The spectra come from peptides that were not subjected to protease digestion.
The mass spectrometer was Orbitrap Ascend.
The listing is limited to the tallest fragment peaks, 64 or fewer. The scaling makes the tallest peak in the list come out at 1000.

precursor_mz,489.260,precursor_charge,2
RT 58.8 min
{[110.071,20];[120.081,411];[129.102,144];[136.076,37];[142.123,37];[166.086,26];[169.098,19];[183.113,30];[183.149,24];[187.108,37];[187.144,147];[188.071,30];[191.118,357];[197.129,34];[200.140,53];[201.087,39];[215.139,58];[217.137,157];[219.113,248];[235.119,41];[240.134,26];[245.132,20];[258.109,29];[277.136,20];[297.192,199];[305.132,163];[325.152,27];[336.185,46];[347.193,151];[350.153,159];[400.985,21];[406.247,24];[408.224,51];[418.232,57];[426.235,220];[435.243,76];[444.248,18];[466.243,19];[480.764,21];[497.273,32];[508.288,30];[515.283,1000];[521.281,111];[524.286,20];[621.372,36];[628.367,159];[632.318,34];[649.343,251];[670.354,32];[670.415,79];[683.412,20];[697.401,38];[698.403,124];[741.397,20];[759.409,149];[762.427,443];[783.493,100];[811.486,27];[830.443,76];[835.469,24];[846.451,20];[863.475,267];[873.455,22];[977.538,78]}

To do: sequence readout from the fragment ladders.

A neutral mass of 976.505 Da follows from the precursor at m/z 489.260 with charge 2+.

We read the y series from the C-terminus, starting from water plus a proton (19.018):
y? 347.193: +328.175 = a gap, left open
y? 418.232: +71.039 = A
y? 515.283: +97.051 = P
y? 628.367: +113.084 = L/I
y? 830.443: +202.076 = a gap (could be A + M, or C + V, or D + S, or T + T, in either order)
Final y -> MH+: 147.07 = F

Series: b; read from: N-terminus; start: a proton (1.007):
b2 219.113: +218.106 = a gap (could be A + F, in either order)
b3 350.153: +131.040 = M

The complement of y 830.443 lies 71.04 from b 219.113: A

That gives FAMLPA<gap 328.175>; these steps do not settle the rest. Any L could be I.

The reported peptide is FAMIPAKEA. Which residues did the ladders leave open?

328.175 = KEA (calculated 328.175)
The peptide's calculated mass is 976.505 Da.

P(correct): 99%
Identified fragments: 120.081 = imm F | 169.098 = int(PA) | 191.118 = a(2) | 200.140 = int(AK) | 201.087 = y(2)-H2O | 217.137 = int(MI-CO) | 219.113 = b(2) | 245.132 = int(MI) | 297.192 = int(PAK) | 347.193 = y(3) | 350.153 = b(3) | 418.232 = y(4) | 426.235 = int(PAKE) | 497.273 = y(5)-H2O | 515.283 = y(5) | 628.367 = y(6) | 830.443 = y(8)